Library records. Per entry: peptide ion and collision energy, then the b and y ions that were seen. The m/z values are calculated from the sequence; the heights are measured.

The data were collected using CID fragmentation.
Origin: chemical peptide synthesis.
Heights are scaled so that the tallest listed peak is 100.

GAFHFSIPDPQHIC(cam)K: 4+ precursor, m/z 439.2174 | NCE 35
<peaks>
(129.07 1%) [b2]
(147.11 1%) [y1]
(186.43 1%) [y4(3+)]
(207.10 1%) [b4(2+)]
(229.12 1%) [y5(3+)]
(261.47 1%) [y6(3+)]
(276.13 1%) [b3]
(279.15 1%) [y4(2+)]
(299.81 1%) [y7(3+)]
(307.14 1%) [y2]
(324.15 1%) [b6(2+)]
(332.16 45%) [y8(3+)]
(343.18 1%) [y5(2+)]
(369.86 1%) [y9(3+)]
(380.69 17%) [b7(2+)]
(391.70 9%) [y6(2+)]
(413.19 1%) [b4]
(420.23 1%) [y3]
(429.22 2%) [b8(2+)]
(445.55 1%) [b12(3+)]
(447.89 1%) [y11(3+)]
(449.22 1%) [y7(2+)]
(483.24 1%) [b13(3+)]
(486.73 1%) [b9(2+)]
(493.58 1%) [y12(3+)]
(497.74 100%) [y8(2+)]
(535.26 1%) [b10(2+)]
(542.60 40%) [y13(3+)]
(554.28 1%) [y9(2+)]
(557.29 1%) [y4]
(560.26 1%) [b5]
(566.28 1%) [y14(3+)]
(597.80 1%) [y10(2+)]
(599.29 1%) [b11(2+)]
(647.29 3%) [b6]
(667.82 1%) [b12(2+)]
(671.33 1%) [y11(2+)]
(685.35 1%) [y5]
(760.38 8%) [b7]
(782.40 1%) [y6]
(804.37 1%) [b14(2+)]
(813.40 1%) [y13(2+)]
(994.48 1%) [y8]
</peaks>

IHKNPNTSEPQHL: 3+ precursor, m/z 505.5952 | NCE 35
<peaks>
(190.13 1%) [b3(2+)]
(199.11 1%) [y3(2+)]
(247.64 3%) [y4(2+)]
(251.15 26%) [b2]
(269.16 14%) [y2]
(312.16 1%) [y5(2+)]
(352.70 6%) [b6(2+)]
(355.68 1%) [y6(2+)]
(379.25 2%) [b3]
(397.22 2%) [y3]
(403.22 4%) [b7(2+)]
(406.20 2%) [y7(2+)]
(446.74 9%) [b8(2+)]
(463.22 2%) [y8(2+)]
(494.27 51%) [y4]
(511.26 3%) [b9(2+)]
(511.75 3%) [y9(2+)]
(559.78 3%) [b10(2+)]
(568.77 9%) [y10(2+)]
(590.34 1%) [b5]
(623.81 41%) [b11(2+)]
(632.82 100%) [y11(2+)]
(692.34 12%) [b12(2+)]
(701.35 15%) [y12(2+)]
(704.38 2%) [b6]
(710.35 16%) [y6]
(805.43 1%) [b7]
(811.39 7%) [y7]
(892.46 1%) [b8]
(925.44 1%) [y8]
(1021.51 2%) [b9]
(1022.49 3%) [y9]
(1118.56 1%) [b10]
(1136.53 1%) [y10]
</peaks>

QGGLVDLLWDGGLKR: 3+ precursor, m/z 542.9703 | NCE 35
<peaks>
(175.12 3%) [y1]
(186.09 1%) [b2]
(237.16 2%) [y4(2+)]
(243.11 3%) [b3]
(265.67 15%) [y5(2+)]
(303.21 2%) [y2]
(323.19 3%) [y6(2+)]
(356.19 2%) [b4]
(416.23 17%) [y7(2+)]
(416.30 17%) [y3]
(455.26 3%) [b5]
(472.77 17%) [y8(2+)]
(473.32 17%) [y4]
(529.31 24%) [y9(2+)]
(530.34 12%) [y5]
(570.29 2%) [b6]
(586.82 100%) [y10(2+)]
(636.36 67%) [y11(2+)]
(645.37 9%) [y6]
(683.37 9%) [b7]
(692.90 4%) [y12(2+)]
(721.41 9%) [y13(2+)]
(726.90 1%) [b14(2+)]
(749.92 6%) [y14(2+)]
(796.46 1%) [b8]
(831.45 8%) [y7]
(944.53 1%) [y8]
(1057.62 1%) [y9]
(1097.56 1%) [b10]
(1211.61 1%) [b12]
(1324.69 1%) [b13]
</peaks>

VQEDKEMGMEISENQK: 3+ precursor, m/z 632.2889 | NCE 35
<peaks>
(195.11 1%) [y3(2+)]
(228.13 10%) [b2]
(275.17 1%) [y2]
(300.65 1%) [b5(2+)]
(303.15 2%) [y5(2+)]
(357.18 4%) [b3]
(359.69 8%) [y6(2+)]
(365.17 1%) [b6(2+)]
(389.21 10%) [y3]
(424.21 3%) [y7(2+)]
(430.69 2%) [b7(2+)]
(459.21 3%) [b8(2+)]
(472.20 3%) [b4]
(489.73 5%) [y8(2+)]
(518.24 26%) [y9(2+)]
(518.26 26%) [y4]
(524.73 14%) [b9(2+)]
(583.76 2%) [y10(2+)]
(589.25 82%) [b10(2+)]
(600.30 6%) [b5]
(605.29 91%) [y5]
(645.79 25%) [b11(2+)]
(648.28 1%) [y11(2+)]
(712.33 3%) [y12(2+)]
(718.37 49%) [y6]
(729.34 4%) [b6]
(753.83 10%) [b13(2+)]
(769.84 13%) [y13(2+)]
(810.85 4%) [b14(2+)]
(834.37 100%) [y14(2+)]
(847.42 22%) [y7]
(860.38 6%) [b7]
(874.88 10%) [b15(2+)]
(898.40 4%) [y15(2+)]
(917.40 9%) [b8]
(978.46 2%) [y8]
(1035.48 4%) [y9]
(1048.44 9%) [b9]
(1166.52 1%) [y10]
(1177.49 11%) [b10]
(1290.57 1%) [b11]
(1295.56 1%) [y11]
(1377.60 1%) [b12]
(1506.65 1%) [b13]
</peaks>

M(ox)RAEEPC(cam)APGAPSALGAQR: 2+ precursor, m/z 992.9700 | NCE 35
<peaks>
(303.18 1%) [y2]
(304.14 1%) [b2]
(374.21 1%) [y3]
(375.18 1%) [b3]
(431.24 1%) [y4]
(435.74 1%) [y9(2+)]
(464.25 1%) [y10(2+)]
(504.22 1%) [b4]
(529.72 1%) [b9(2+)]
(544.32 1%) [y5]
(558.23 1%) [b10(2+)]
(615.36 1%) [y6]
(628.31 1%) [y13(2+)]
(633.27 2%) [b5]
(676.84 1%) [y14(2+)]
(685.79 1%) [b13(2+)]
(702.39 1%) [y7]
(721.31 1%) [b14(2+)]
(730.32 1%) [b6]
(741.36 1%) [y15(2+)]
(799.44 1%) [y8]
(805.88 1%) [y16(2+)]
(806.37 1%) [b16(2+)]
(841.88 1%) [b17(2+)]
(870.48 1%) [y9]
(890.35 1%) [b7]
(919.45 1%) [y18(2+)]
(927.50 1%) [y10]
(961.39 100%) [b8]
(1024.55 2%) [y11]
(1058.44 1%) [b9]
(1095.59 1%) [y12]
(1115.46 1%) [b10]
(1186.50 1%) [b11]
(1255.62 1%) [y13]
(1352.67 5%) [y14]
(1370.58 1%) [b13]
(1441.62 1%) [b14]
(1481.72 1%) [y15]
(1554.70 1%) [b15]
(1610.76 1%) [y16]
(1611.73 1%) [b16]
(1681.80 1%) [y17]
(1682.76 1%) [b17]
(1810.82 1%) [b18]
(1837.90 1%) [y18]
</peaks>

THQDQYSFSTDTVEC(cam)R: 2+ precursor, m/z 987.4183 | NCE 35
<peaks>
(335.15 20%) [y2]
(367.17 12%) [b3]
(464.19 28%) [y3]
(482.20 18%) [b4]
(484.21 1%) [y8(2+)]
(504.21 1%) [b8(2+)]
(563.26 10%) [y4]
(598.25 1%) [b10(2+)]
(601.26 2%) [y10(2+)]
(610.26 19%) [b5]
(664.31 66%) [y5]
(682.79 2%) [y11(2+)]
(706.29 1%) [b12(2+)]
(773.32 50%) [b6]
(779.34 21%) [y6]
(804.34 1%) [y13(2+)]
(820.35 1%) [b14(2+)]
(860.35 19%) [b7]
(868.37 10%) [y14(2+)]
(880.38 32%) [y7]
(900.36 1%) [b15(2+)]
(967.41 81%) [y8]
(1007.42 25%) [b8]
(1094.45 12%) [b9]
(1114.48 46%) [y9]
(1195.50 6%) [b10]
(1201.52 100%) [y10]
(1310.53 36%) [b11]
(1364.58 46%) [y11]
(1411.58 5%) [b12]
(1492.64 32%) [y12]
(1510.64 17%) [b13]
(1607.66 33%) [y13]
(1639.69 14%) [b14]
(1735.72 31%) [y14]
(1799.72 3%) [b15]
</peaks>